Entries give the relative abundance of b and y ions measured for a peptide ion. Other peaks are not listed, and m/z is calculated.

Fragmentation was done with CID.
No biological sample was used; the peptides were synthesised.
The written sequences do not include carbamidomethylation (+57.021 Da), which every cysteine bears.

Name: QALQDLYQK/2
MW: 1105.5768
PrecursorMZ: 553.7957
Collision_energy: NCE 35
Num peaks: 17
200.1030 7 b2
275.1714 17 y2
276.1630 8 y4^2+
313.1870 16 b3
397.7058 38 y6^2+
438.2347 55 y3
441.2456 13 b4
454.2478 33 y7^2+
489.7664 4 y8^2+
551.3188 1 y4
666.3457 100 y5
669.3566 3 b6
794.4043 47 y6
832.4199 4 b7
907.4883 44 y7
960.4785 9 b8
978.5255 4 y8

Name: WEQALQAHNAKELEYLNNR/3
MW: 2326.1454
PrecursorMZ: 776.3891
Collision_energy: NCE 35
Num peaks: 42
289.1619 4 y2
316.1292 14 b2
340.1797 2 y5^2+
403.2048 15 y3
444.1878 14 b3
461.2431 2 y7^2+
515.2249 11 b4
516.2889 22 y4
525.7643 1 y8^2+
575.2755 3 b10^2+
589.8118 8 y9^2+
625.3304 9 y10^2+
628.3090 15 b5
639.3229 9 b11^2+
679.3522 64 y5
682.3519 30 y11^2+
703.8442 31 b12^2+
750.8813 48 y12^2+
756.3675 16 b6
760.3862 55 b13^2+
786.3999 19 y13^2+
808.3948 56 y6
824.9075 41 b14^2+
827.4046 6 b7
850.4291 48 y14^2+
906.9712 50 y15^2+
921.4789 45 y7
942.4897 74 y16^2+
962.9813 14 b16^2+
964.4636 10 b8
1006.5190 100 y17^2+
1020.0027 5 b17^2+
1050.5215 37 y8
1077.0242 15 b18^2+
1078.5065 8 b9
1149.5436 13 b10
1178.6165 4 y9
1249.6536 3 y10
1277.6385 4 b11
1363.6964 2 y11
1406.6812 2 b12
1500.7554 1 y12

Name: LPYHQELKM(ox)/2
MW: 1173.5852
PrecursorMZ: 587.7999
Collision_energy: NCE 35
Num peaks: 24
166.0532 3 y1
211.1441 4 b2
256.1368 1 b4^2+
294.1482 14 y2
320.1661 1 b5^2+
332.6703 1 y5^2+
374.2074 5 b3
384.6874 1 b6^2+
401.1998 12 y6^2+
407.2323 21 y3
441.2294 3 b7^2+
482.7315 40 y7^2+
505.2769 28 b8^2+
511.2664 11 b4
531.2579 100 y8^2+
536.2748 7 y4
639.3250 8 b5
664.3334 13 y5
768.3675 41 b6
801.3923 26 y6
881.4516 60 b7
964.4557 17 y7
1009.5466 43 b8
1061.5084 3 y8

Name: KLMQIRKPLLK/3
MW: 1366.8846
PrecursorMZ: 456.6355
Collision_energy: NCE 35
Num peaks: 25
147.1128 3 y1
187.1170 1 b3^2+
187.1441 1 y3^2+
242.1863 2 b2
251.1463 1 b4^2+
260.1969 2 y2
373.2268 1 b3
373.2809 1 y3
434.3105 3 y7^2+
449.7864 2 b7^2+
470.3337 1 y4
498.3128 2 b8^2+
498.3398 2 y8^2+
501.2854 1 b4
554.8548 11 b9^2+
563.8601 29 y9^2+
598.4286 3 y5
611.3969 74 b10^2+
620.4021 100 y10^2+
754.5298 1 y6
770.4705 1 b6
867.6138 1 y7
898.5655 1 b7
995.6183 1 b8
995.6724 1 y8

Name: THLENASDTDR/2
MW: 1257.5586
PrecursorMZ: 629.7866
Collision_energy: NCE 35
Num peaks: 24
239.1139 34 b2
290.1459 3 y2
297.1299 1 y5^2+
298.1454 1 b5^2+
352.1979 26 b3
377.1799 1 b7^2+
391.1936 14 y3
454.1912 1 y8^2+
481.2405 14 b4
506.2205 5 y4
510.7332 1 y9^2+
542.7307 1 b10^2+
579.2627 27 y10^2+
593.2526 21 y5
595.2834 8 b5
664.2897 19 y6
666.3206 11 b6
753.3526 2 b7
778.3326 32 y7
868.3795 15 b8
907.3752 47 y8
969.4272 1 b9
1020.4592 100 y9
1084.4541 8 b10

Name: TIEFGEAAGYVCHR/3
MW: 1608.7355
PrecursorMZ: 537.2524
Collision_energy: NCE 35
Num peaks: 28
175.1190 1 y1
215.1390 43 b2
286.1421 1 y4^2+
312.1779 1 y2
344.1816 11 b3
367.6738 1 y5^2+
396.1845 3 y6^2+
467.2216 8 y8^2+
472.2085 4 y3
491.2500 7 b4
548.2715 6 b5
560.2537 41 y10^2+
571.2769 2 y4
633.7878 100 y11^2+
677.3141 2 b6
718.3192 1 b13^2+
734.3403 2 y5
748.3512 2 b7
754.8512 10 y13^2+
791.3617 5 y6
819.3883 1 b8
862.3988 2 y7
876.4098 1 b9
933.4360 1 y8
1039.4731 1 b10
1062.4785 1 y9
1119.5000 1 y10
1138.5415 1 b11

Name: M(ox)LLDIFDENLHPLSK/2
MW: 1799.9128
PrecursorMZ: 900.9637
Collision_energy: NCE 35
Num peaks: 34
261.1267 5 b2
347.2289 4 y3
374.2108 17 b3
444.2816 100 y4
469.2587 1 y8^2+
489.2378 30 b4
526.7722 1 y9^2+
581.3406 23 y5
600.3064 2 y10^2+
602.3218 16 b5
656.8484 6 y11^2+
679.3265 1 b11^2+
694.4246 9 y6
727.8528 1 b12^2+
749.3902 7 b6
770.9039 31 y13^2+
808.4676 19 y7
827.4460 4 y14^2+
827.9109 4 b14^2+
864.4172 12 b7
937.5101 32 y8
993.4598 5 b8
1052.5371 47 y9
1107.5027 4 b9
1199.6055 94 y10
1220.5868 15 b10
1312.6896 30 y11
1357.6456 77 b11
1427.7166 36 y12
1454.6985 1 b12
1540.8005 14 y13
1567.7825 6 b13
1653.8846 1 y14
1654.8146 2 b14

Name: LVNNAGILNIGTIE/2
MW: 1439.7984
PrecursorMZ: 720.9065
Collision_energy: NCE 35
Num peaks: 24
213.1598 1 b2
261.1445 7 y2
327.2027 1 b3
362.1922 1 y3
419.2137 12 y4
441.2456 4 b4
512.2827 9 b5
532.2977 13 y5
569.3042 4 b6
646.3406 37 y6
682.3882 60 b7
759.4247 100 y7
795.4723 18 b8
872.5088 5 y8
909.5153 10 b9
929.5302 11 y9
1000.5673 5 y10
1022.5993 24 b10
1079.6207 3 b11
1114.6102 2 y11
1180.6685 11 b12
1228.6532 1 y12
1293.7526 4 b13
1327.7216 1 y13

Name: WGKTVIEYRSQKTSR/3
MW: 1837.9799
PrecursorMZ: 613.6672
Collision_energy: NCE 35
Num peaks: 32
175.1190 1 y1
237.1290 1 b4^2+
244.1080 2 b2
262.1510 1 y2
286.6632 1 b5^2+
310.1797 1 y5^2+
343.2052 1 b6^2+
363.1987 1 y3
372.2030 4 b3
407.7265 1 b7^2+
431.7463 3 y7^2+
473.2507 5 b4
489.2582 4 b8^2+
491.2936 3 y4
513.2780 57 y8^2+
567.3087 3 b9^2+
572.3191 5 b5
577.7993 14 y9^2+
619.3522 1 y5
634.3413 32 y10^2+
674.8541 1 b11^2+
683.8755 40 y11^2+
706.3842 4 y6
734.3994 100 y12^2+
789.4254 2 b13^2+
798.4468 27 y13^2+
814.4457 14 b7
826.9576 38 y14^2+
832.9414 11 b14^2+
977.5091 1 b8
1025.5487 2 y8
1366.7438 1 y11

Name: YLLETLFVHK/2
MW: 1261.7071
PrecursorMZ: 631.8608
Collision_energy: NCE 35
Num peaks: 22
277.1547 40 b2
284.1717 9 y2
322.2000 1 y5^2+
372.7238 2 y6^2+
383.2401 8 y3
390.2387 10 b3
437.2451 1 y7^2+
493.7871 71 y8^2+
519.2813 10 b4
530.3085 34 y4
550.3292 19 y9^2+
558.8080 1 b9^2+
620.3290 5 b5
643.3926 14 y5
733.4131 6 b6
744.4403 53 y6
873.4828 61 y7
880.4815 4 b7
979.5499 4 b8
986.5670 100 y8
1099.6510 3 y9
1116.6088 17 b9

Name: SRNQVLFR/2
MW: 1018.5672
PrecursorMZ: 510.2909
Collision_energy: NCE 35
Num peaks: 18
175.1190 53 y1
244.1404 22 b2
293.1588 3 b5^2+
322.1874 37 y2
331.7029 2 y5^2+
358.1833 15 b3
388.7243 4 y6^2+
423.2350 4 b7^2+
435.2714 58 y3
466.7749 45 y7^2+
486.2419 25 b4
534.3398 41 y4
585.3104 43 b5
662.3984 29 y5
698.3944 85 b6
776.4413 98 y6
845.4628 100 b7
932.5425 8 y7

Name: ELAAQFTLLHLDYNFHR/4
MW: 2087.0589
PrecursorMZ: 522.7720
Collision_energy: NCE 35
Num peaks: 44
153.7536 1 y3^3+
156.5926 1 y2^2+
175.1190 1 y1
191.7679 1 y4^3+
230.1268 1 y3^2+
243.1339 2 b2
246.1224 1 y5^3+
287.1483 1 y4^2+
312.1779 1 y2
314.1711 1 b3
322.1594 1 y7^3+
367.8457 9 y8^3+
368.6799 6 y5^2+
385.2082 1 b4
405.5403 3 y9^3+
443.2350 14 y10^3+
459.2463 3 y3
476.9176 34 y11^3+
482.7354 2 y7^2+
513.2667 12 b5
525.9404 2 y12^3+
551.2649 7 y8^2+
562.8086 41 b10^2+
568.6266 100 y13^3+
573.2892 2 y4
592.3057 46 y14^3+
607.8069 6 y9^2+
615.9847 44 y15^3+
638.6563 1 b16^3+
653.6794 1 y16^3+
664.3489 18 y10^2+
676.8641 1 b12^2+
714.8727 4 y11^2+
736.3525 2 y5
758.3958 1 b13^2+
761.3828 1 b7
788.4070 2 y12^2+
815.4172 1 b14^2+
851.3795 3 y6
852.4363 1 y13^2+
957.4809 1 b16^2+
964.4636 2 y7
987.5510 1 b9
1101.5225 1 y8